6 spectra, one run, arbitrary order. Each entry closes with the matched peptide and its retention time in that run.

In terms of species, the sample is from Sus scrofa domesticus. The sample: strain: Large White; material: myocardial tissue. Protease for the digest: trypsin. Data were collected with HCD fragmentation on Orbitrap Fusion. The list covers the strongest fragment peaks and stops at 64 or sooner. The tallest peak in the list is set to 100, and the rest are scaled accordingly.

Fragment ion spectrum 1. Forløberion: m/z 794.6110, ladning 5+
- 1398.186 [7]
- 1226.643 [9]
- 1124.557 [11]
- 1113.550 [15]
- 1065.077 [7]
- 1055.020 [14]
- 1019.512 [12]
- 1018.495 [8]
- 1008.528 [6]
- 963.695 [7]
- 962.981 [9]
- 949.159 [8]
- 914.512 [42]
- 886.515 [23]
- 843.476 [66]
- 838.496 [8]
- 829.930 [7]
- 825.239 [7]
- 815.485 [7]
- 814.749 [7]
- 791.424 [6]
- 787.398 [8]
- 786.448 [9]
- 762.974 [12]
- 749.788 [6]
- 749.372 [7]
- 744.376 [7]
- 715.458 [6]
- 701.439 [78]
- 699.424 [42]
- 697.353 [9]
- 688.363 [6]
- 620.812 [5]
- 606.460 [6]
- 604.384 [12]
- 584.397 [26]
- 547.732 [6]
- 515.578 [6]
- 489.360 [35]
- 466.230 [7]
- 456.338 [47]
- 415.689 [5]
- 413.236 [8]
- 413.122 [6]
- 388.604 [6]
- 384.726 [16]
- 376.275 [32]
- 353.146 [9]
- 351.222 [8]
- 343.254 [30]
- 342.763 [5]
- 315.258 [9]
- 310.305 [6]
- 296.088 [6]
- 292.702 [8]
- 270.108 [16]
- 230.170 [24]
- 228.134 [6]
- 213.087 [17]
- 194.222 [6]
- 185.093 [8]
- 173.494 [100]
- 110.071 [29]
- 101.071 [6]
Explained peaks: 376.28 (y(1) +K(tmt)), 489.36 (y(2) +I), 604.38 (y(3) +D), 701.44 (y(4) +P), 351.22 (y(4)++), 838.50 (y(5) +H), 1113.55 (y(7) +C(cam)D), 1226.64 (y(8) +I), 744.38 (y(10)++ +NF), 1055.02 (y(16)++), 749.37 (y(17)+++ +H), 343.25 (b(1) +(tmt)-L), 456.34 (b(2) +L), 584.40 (b(3) +Q), 699.42 (b(4) +D), 786.45 (b(5) +S), 843.48 (b(6) +G), 914.51 (b(7) +A), 315.26 (a(1)), 815.49 (a(6)), 886.52 (a(7)), 185.09 (internal PD-CO), 213.09 (internal PD), 228.13 (internal LN), 270.11 (internal PDG), 413.12 (internal C(cam)DH), 101.07 (Q immonium), 110.07 (H immonium), 230.17 (cleaved tag)
Possible peptides:
1. (tmt)-LLQDSGAPDGTLNVIHGQHEAVNFIC(cam)DHPDIK(tmt), confident
Retention time: 152.5 min

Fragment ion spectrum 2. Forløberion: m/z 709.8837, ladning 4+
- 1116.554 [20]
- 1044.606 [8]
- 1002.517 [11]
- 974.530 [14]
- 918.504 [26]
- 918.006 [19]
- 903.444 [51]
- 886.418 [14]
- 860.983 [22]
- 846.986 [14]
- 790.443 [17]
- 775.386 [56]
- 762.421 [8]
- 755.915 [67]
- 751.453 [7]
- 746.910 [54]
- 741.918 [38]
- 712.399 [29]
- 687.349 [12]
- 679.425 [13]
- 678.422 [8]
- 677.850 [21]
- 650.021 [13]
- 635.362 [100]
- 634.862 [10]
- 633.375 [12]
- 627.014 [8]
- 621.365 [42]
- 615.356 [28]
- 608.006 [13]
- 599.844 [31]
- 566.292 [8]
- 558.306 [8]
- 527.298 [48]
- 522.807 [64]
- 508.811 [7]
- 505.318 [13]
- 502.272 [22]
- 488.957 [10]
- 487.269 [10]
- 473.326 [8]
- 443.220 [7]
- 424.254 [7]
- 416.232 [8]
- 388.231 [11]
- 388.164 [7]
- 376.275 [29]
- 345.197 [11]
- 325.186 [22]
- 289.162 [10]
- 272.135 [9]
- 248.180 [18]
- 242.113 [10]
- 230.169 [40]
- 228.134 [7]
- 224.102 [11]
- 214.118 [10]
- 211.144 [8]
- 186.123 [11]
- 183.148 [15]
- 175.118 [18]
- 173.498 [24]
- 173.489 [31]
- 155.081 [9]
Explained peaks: 175.12 (y(1) +R), 289.16 (y(2) +N), 388.23 (y(3) +V), 502.27 (y(4) +N), 615.36 (y(5) +L), 775.39 (y(6) +C(cam)), 903.44 (y(7) +Q), 1002.52 (y(8) +V), 1116.55 (y(9) +N), 345.20 (b(1) +(tmt)-D), 416.23 (b(2) +A), 487.27 (b(3) +A), 558.31 (b(4) +A), 687.35 (b(5) +E), 1044.61 (b(6) +K(tmt)), 522.81 (b(6)++), 599.84 (b(8)++ +PG), 635.36 (b(9)++ +A), 712.40 (b(11)++ +PG), 755.92 (b(12)++ +S), 860.98 (b(14)++ +PL), 918.01 (b(15)++ +N), 272.14 (y(2)-NH3), 886.42 (y(7)-NH3), 746.91 (b(12)-H2O++), 155.08 (internal PG), 183.15 (internal PL-CO), 186.12 (internal NV-CO), 211.14 (internal PL), 214.12 (internal NV), 224.10 (internal PGS-H2O), 228.13 (internal LN), 242.11 (internal PGS), 325.19 (internal PLN), 388.16 (internal VQC(cam)), 424.25 (internal PLNV), 566.29 (internal PGSPLN), 230.17 (cleaved tag), 918.50 (b(15)++ 13C)
Possible peptides:
1. (tmt)-DAAAEK(tmt)PGAPGSPLNVQC(cam)LNVNR, confident
Retention time: 97.8 min

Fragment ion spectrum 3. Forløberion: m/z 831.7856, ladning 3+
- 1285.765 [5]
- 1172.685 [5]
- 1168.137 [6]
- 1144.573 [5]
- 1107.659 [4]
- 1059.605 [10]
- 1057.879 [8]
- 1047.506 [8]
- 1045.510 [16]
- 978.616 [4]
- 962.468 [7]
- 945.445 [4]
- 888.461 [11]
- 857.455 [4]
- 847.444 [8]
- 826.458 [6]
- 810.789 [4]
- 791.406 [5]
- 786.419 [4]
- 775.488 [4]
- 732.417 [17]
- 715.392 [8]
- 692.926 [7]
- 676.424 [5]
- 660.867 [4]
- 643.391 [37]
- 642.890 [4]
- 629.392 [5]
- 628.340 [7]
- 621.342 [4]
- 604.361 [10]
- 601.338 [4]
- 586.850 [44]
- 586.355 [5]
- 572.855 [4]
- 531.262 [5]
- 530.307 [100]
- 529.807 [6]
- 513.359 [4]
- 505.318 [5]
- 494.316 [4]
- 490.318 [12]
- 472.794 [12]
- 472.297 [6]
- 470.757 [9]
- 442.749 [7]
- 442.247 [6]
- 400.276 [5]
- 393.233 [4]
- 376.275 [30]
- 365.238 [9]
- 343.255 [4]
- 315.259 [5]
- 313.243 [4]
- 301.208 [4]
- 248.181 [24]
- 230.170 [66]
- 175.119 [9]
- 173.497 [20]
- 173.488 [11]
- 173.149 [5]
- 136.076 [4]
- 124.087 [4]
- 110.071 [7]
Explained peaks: 376.28 (y(1) +K(tmt)), 490.32 (y(2) +N), 604.36 (y(3) +N), 732.42 (y(4) +Q), 847.44 (y(5) +D), 962.47 (y(6) +D), 472.79 (b(4)++), 1059.61 (b(5) +D), 530.31 (b(5)++), 1172.69 (b(6) +I), 586.85 (b(6)++), 1285.77 (b(7) +L), 643.39 (b(7)++), 692.93 (b(8)++ +V), 715.39 (y(4)-NH3), 945.45 (y(6)-NH3), 1045.51 (y(7)-CH4SO), 1144.57 (y(8)-CH4SO), 230.17 (cleaved tag)
Possible peptides:
1. (tmt)-K(tmt)LEDDILVM(ox)DDQNNK(tmt), confident
Retention time: 98.1 min

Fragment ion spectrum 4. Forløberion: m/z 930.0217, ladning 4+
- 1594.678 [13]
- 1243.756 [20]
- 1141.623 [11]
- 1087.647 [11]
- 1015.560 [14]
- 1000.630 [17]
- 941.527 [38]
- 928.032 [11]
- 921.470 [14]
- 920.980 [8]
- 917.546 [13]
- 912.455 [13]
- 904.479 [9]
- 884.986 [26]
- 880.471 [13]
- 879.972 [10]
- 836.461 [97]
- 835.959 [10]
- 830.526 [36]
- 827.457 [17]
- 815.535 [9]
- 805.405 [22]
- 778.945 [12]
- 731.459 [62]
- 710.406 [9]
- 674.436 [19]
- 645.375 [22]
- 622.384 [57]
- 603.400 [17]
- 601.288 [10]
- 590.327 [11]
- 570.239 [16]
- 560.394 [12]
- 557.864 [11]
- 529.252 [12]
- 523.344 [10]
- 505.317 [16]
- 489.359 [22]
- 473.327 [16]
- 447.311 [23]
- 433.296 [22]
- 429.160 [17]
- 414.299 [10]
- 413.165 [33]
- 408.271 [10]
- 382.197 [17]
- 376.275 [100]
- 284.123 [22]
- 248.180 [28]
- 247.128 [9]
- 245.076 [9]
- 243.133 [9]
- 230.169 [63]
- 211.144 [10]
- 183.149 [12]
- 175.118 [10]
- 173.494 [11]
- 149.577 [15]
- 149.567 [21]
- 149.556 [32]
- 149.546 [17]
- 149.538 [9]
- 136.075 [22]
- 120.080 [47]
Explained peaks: 376.28 (y(1) +K(tmt)), 489.36 (y(2) +L), 603.40 (y(3) +N), 674.44 (y(4) +A), 731.46 (y(5) +G), 830.53 (y(6) +V), 1000.63 (y(8) +GI), 815.54 (b(3) +(tmt)-K(tmt)LD), 408.27 (b(3)++), 557.86 (b(6)++ +VTV), 1243.76 (b(7) +E), 622.38 (b(7)++), 778.95 (b(10)++ +PSE), 836.46 (b(11)++ +D), 884.99 (b(12)++ +P), 941.53 (b(13)++ +L), 835.96 (y(14)-H2O++), 827.46 (b(11)-H2O++), 183.15 (internal PL-CO), 211.14 (internal PL), 243.13 (internal EL), 245.08 (internal ED), 284.12 (internal PAD), 413.17 (internal PADE), 429.16 (internal PSED), 120.08 (F immonium), 136.08 (Y immonium), 230.17 (cleaved tag)
Possible peptides:
1. (tmt)-K(tmt)LDVTVEPSEDPLFPADELYGIVGANLK(tmt), confident
Retention time: 299.2 min

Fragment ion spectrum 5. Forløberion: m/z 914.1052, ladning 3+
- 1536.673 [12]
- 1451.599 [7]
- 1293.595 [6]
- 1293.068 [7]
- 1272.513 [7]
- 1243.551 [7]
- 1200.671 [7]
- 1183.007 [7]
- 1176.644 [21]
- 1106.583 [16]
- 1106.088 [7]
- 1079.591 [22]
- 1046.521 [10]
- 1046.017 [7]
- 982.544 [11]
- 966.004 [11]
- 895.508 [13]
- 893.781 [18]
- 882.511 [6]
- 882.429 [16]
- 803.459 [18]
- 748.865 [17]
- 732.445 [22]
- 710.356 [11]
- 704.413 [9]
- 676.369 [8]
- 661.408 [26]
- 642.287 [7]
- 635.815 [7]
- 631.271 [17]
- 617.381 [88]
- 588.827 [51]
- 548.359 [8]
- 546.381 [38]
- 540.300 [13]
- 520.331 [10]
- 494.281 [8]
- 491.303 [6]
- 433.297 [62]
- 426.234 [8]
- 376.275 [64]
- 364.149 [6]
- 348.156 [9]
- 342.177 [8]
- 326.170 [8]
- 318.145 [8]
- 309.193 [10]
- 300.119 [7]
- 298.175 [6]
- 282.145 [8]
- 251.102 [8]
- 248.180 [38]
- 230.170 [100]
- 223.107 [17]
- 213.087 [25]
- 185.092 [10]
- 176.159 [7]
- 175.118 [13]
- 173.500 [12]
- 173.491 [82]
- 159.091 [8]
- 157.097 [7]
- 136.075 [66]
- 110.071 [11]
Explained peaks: 376.28 (y(1) +K(tmt)), 433.30 (y(2) +G), 546.38 (y(3) +L), 661.41 (y(4) +D), 732.45 (y(5) +A), 895.51 (y(6) +Y), 982.54 (y(7) +S), 1079.59 (y(8) +P), 540.30 (y(8)++), 1176.64 (y(9) +P), 588.83 (y(9)++), 966.00 (y(15)++), 1046.02 (y(16)++ +C(cam)), 364.15 (b(3) +(ac)-ASY), 282.15 (internal PPS), 348.16 (internal PSY), 631.27 (internal PPSYAD), 642.29 (internal PRPMC(cam)), 136.08 (Y immonium), 230.17 (cleaved tag), 1046.52 (y(16)++ 13C)
Possible peptides:
1. (ac)-ASYGQTC(cam)PRPMC(cam)IPPSYADLGK(tmt), confident
Retention time: 144.6 min

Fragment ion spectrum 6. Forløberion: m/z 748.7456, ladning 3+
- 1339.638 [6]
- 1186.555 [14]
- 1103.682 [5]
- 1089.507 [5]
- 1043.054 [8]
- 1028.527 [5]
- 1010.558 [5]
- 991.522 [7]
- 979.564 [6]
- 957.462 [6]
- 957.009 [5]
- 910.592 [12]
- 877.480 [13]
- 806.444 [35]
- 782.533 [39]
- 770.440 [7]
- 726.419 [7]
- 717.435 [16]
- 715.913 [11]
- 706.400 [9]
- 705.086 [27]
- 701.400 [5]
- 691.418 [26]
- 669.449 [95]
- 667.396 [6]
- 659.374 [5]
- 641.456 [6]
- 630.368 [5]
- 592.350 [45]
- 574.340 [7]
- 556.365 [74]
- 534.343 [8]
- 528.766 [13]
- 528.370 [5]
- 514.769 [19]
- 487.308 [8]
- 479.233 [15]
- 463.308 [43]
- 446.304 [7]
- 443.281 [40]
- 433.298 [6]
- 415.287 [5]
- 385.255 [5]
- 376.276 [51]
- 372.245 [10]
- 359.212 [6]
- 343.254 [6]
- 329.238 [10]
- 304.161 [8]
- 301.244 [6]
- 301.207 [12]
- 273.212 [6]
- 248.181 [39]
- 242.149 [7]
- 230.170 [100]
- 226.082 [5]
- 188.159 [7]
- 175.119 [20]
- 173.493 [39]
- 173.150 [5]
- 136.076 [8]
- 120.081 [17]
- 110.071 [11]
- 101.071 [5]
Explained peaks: 376.28 (y(1) +K(tmt)), 463.31 (y(2) +S), 592.35 (y(3) +E), 691.42 (y(4) +V), 806.44 (y(5) +D), 877.48 (y(6) +A), 991.52 (y(7) +N), 301.21 (b(1) +(tmt)-A), 372.25 (b(2) +A), 443.28 (b(3) +A), 556.37 (b(4) +L), 669.45 (b(5) +L), 782.53 (b(6) +L), 910.59 (b(7) +Q), 574.34 (y(3)-H2O), 273.21 (a(1)), 415.29 (a(3)), 528.37 (a(4)), 641.46 (a(5)), 242.15 (internal LQ), 101.07 (Q immonium), 230.17 (cleaved tag)
Possible peptides:
1. (tmt)-AAALLLQNDNNADVESK(tmt), confident
Retention time: 124.8 min